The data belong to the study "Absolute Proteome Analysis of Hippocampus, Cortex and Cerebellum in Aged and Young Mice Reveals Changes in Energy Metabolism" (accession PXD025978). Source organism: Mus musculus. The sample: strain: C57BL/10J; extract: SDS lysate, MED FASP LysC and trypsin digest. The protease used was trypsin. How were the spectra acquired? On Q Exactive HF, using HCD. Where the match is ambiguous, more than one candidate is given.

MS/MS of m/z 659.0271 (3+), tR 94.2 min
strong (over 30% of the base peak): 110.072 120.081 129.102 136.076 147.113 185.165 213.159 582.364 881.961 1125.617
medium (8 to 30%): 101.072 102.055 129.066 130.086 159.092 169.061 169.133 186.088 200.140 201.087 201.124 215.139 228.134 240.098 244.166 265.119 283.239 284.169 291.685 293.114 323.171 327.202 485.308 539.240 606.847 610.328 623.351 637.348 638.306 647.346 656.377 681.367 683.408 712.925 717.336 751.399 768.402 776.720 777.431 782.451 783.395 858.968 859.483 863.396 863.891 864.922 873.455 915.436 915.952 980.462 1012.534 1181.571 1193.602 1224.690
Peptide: VINICAHVLDDVTPGPAIK (almost certain, 99%)
Molecular formula: C88H147N23O26S
Calculated mass: 1974.0608 Da
Error: -0.7 ppm
Share of listed intensity explained: 51%
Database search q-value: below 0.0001
Protein's organism: Mus musculus
Order not fixed by the main ion series: V1-I2, C5-A6, G15-I18
Fragment annotation:
- 110.072: H immonium
- 129.102: y1-H2O+
- 130.086: y1-NH3+
- 147.113: y1+
- 185.165: a2+
- 200.140: IN-CO internal
- 201.124: VT internal
- 213.159: b2+
- 228.134: IN internal
- 291.685: y6++
- 323.171: PGPA internal
- 327.202: b3+
- 485.308: y5+
- 582.364: y6+
- 681.367: y13++
- 683.408: y7+
- 751.399: b7+
- 768.402: y15++
- 873.455: y17-NH3++
- 881.961: y17++
- 1012.534: y10+
- 1125.617: y11+
- 1193.602: b11+
- 1224.690: y12+